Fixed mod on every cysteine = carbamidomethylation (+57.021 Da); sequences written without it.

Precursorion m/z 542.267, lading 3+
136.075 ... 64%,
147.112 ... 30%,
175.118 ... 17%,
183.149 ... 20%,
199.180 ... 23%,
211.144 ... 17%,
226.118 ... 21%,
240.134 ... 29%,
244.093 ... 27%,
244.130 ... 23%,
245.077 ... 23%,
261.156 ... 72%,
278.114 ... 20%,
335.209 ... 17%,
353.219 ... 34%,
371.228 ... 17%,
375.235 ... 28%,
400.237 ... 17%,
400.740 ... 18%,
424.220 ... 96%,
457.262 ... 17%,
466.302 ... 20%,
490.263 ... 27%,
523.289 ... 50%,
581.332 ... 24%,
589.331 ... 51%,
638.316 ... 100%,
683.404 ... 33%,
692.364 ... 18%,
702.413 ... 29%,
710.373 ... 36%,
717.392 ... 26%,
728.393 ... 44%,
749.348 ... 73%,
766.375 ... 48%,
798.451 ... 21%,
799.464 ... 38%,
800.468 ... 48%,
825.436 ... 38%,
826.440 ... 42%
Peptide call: EKLLDEMQDVYNK, probability 99%
Modified residues: none; Elemental formula: C70H113N17O25S; Theoretical neutral mass: 1623.7814 Da; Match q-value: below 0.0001; Protein: Eukaryotic translation initiation factor 3 subunit C (NIP1, P32497); Residues: 117-129; Neutral mass: 1623.779 Da
Interpreted peaks:
136.075 → immonium Y
147.112 → y1
240.134 → b2-H2O
244.093 → int. QD
244.130 → y2-NH3
245.077 → int. DE
261.156 → y2
278.114 → int. YN
353.219 → b3-H2O
371.228 → b3
424.220 → y3
466.302 → b4-H2O
523.289 → y4
581.332 → b5-H2O
638.316 → y5
710.373 → b6-H2O
749.348 → y6-NH3
766.375 → y6

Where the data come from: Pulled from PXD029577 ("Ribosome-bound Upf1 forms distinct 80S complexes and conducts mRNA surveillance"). The sample was sourced from Saccharomyces cerevisiae. Cleaved with trypsin.